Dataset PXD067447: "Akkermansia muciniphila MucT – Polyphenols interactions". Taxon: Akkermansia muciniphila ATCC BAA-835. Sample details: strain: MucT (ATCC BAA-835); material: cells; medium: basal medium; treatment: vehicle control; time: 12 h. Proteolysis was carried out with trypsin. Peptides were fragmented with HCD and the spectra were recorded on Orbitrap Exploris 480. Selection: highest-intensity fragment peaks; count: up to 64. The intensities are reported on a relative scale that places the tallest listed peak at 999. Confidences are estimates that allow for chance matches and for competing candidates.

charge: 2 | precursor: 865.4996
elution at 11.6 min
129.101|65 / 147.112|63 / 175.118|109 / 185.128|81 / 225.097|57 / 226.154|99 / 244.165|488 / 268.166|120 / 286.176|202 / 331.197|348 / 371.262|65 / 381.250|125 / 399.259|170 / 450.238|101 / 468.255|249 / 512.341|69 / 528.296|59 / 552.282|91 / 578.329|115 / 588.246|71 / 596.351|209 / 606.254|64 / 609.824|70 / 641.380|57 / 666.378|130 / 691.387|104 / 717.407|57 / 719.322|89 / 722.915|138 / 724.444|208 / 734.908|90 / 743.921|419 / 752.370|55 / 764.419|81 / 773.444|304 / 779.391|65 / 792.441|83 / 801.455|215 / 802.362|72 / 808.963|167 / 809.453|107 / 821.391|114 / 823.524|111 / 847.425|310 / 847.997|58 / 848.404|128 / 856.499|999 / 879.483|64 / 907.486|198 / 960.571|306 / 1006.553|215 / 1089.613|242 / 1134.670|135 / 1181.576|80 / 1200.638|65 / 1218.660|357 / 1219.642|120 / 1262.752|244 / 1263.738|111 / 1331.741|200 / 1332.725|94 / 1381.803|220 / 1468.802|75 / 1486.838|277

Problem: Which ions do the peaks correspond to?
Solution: [(147.112, "y1 +K"), (244.165, "y2 +P"), (331.197, "y3 +S"), (468.255, "y4 +H"), (596.351, "y5 +K"), (724.444, "y6 +K"), (823.524, "y7 +V"), (960.571, "y8 +H"), (1089.613, "y9 +E"), (1218.660, "y10 +E"), (609.824, "y10^2"), (1331.741, "y11 +L"), (666.378, "y11^2"), (722.915, "y12^2 +L"), (773.444, "y13^2 +T"), (808.963, "y14^2 +A"), (185.128, "b2 +IA"), (286.176, "b3 +T"), (399.259, "b4 +L"), (512.341, "b5 +L"), (641.380, "b6 +E"), (907.486, "b8 +EH"), (1006.553, "b9 +V"), (1262.752, "b11 +KK"), (1486.838, "b13 +HS"), (743.921, "b13^2"), (792.441, "b14^2 +P"), (129.101, "y1-H2O"), (226.154, "y2-H2O"), (450.238, "y4-H2O"), (1200.638, "y10-H2O"), (268.166, "b3-H2O"), (381.250, "b4-H2O"), (1381.803, "b12-H2O"), (734.908, "b13-H2O^2"), (371.262, "a4"), (856.499, "precursor-H2O^2"), (225.097, "internal HS")]

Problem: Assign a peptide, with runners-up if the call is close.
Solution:
  IATLLEEHVKKHSPK	confident